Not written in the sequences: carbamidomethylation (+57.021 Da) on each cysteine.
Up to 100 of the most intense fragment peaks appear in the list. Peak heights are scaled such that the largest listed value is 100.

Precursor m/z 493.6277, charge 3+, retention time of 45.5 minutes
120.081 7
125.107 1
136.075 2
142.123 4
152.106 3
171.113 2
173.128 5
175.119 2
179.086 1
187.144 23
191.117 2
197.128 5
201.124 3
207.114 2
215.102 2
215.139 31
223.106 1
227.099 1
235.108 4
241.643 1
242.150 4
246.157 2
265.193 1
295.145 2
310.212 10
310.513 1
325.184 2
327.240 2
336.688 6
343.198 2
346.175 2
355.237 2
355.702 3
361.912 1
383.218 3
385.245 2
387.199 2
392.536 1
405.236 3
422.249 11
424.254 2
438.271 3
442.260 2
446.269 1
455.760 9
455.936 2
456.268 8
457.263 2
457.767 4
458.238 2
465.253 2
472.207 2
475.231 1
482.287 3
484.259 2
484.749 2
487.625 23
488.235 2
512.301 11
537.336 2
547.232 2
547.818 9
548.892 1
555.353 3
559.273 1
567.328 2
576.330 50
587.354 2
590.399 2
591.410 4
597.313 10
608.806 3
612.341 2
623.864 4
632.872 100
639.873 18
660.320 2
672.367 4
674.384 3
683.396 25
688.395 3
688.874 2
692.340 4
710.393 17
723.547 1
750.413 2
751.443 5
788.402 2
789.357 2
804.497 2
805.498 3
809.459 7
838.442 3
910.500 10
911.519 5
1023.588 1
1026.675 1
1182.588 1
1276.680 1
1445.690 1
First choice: LTLGALTVIDVHAR (99%)
Mods: none; Calculated mass: 1477.8617 Da; Matched intensity: 71%; Stretches of unproven order: none
Matched peaks:
mz,ion
632.872,y(12)²⁺
576.330,y(11)²⁺
215.139,b(2)
683.396,y(13)²⁺
187.144,a(2)
487.625,prec-H2O³⁺
710.393,y(6)
512.301,y(9)²⁺
422.249,y(12)³⁺
310.212,b(3)-H2O
910.500,y(8)
597.313,y(5)
455.760,y(8)²⁺
547.818,y(10)²⁺
809.459,y(7)
173.128,internal-TV-CO
197.128,b(2)-H2O
242.150,internal-LGA
623.864,y(12)-H2O²⁺
201.124,internal-TV
405.236,y(7)²⁺
482.287,y(4)
438.271,b(5)-H2O
674.384,y(13)-H2O²⁺
355.702,y(6)²⁺
383.218,y(3)
465.253,y(4)-NH3
343.198,internal-TLGA
385.245,b(4)
567.328,y(11)-H2O²⁺
215.102,internal-DV
455.936,y(13)³⁺
171.113,internal-LG
246.157,y(2)
175.119,y(1)
1023.588,y(9)
241.643,y(4)²⁺

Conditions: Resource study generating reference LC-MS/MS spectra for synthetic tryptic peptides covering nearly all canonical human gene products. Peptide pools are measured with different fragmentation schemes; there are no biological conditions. Sample conditions: run type: standard. How were the ions fragmented? By HCD. No biological sample was used; the peptides were synthesised.